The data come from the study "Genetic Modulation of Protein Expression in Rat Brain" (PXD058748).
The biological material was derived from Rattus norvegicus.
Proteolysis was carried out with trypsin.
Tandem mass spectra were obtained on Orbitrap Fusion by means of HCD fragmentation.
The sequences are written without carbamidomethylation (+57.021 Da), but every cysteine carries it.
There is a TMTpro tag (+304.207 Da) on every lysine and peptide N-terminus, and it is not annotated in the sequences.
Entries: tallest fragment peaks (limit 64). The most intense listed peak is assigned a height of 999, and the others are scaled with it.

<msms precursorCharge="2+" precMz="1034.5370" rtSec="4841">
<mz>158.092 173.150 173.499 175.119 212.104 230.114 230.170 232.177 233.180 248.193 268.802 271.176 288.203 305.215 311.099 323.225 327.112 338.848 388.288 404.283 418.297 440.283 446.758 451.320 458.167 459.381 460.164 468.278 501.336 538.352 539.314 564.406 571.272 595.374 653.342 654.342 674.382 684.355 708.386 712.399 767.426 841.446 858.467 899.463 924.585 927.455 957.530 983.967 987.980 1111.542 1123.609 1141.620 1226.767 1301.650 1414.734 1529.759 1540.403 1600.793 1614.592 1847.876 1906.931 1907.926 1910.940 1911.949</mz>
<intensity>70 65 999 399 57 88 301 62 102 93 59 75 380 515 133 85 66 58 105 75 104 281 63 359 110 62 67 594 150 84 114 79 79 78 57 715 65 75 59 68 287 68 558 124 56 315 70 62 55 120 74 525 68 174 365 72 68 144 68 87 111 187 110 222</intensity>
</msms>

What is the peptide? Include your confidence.
* YADLCPSVPSLSGEIR [99%]

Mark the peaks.
  158.092 y(1)-NH3
  175.119 y(1)
  271.176 y(2)-NH3
  288.203 y(2)
  305.215 intact tag
  440.283 a(1)
  468.278 b(1)
  539.314 b(2)
  571.272 int. PSLSGE
  654.342 b(3)
  674.382 y(6)
  767.426 b(4)
  841.446 y(8)-NH3
  858.467 y(8)
  899.463 a(5)
  927.455 b(5)
  957.530 y(9)
  1111.542 b(7)
  1123.609 y(11)-H2O
  1141.620 y(11)
  1301.650 y(12)
  1414.734 y(13)
  1529.759 y(14)
  1600.793 y(15)

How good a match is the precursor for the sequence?
With a calculated m/z of 1034.5388, the error comes to -1.8 ppm.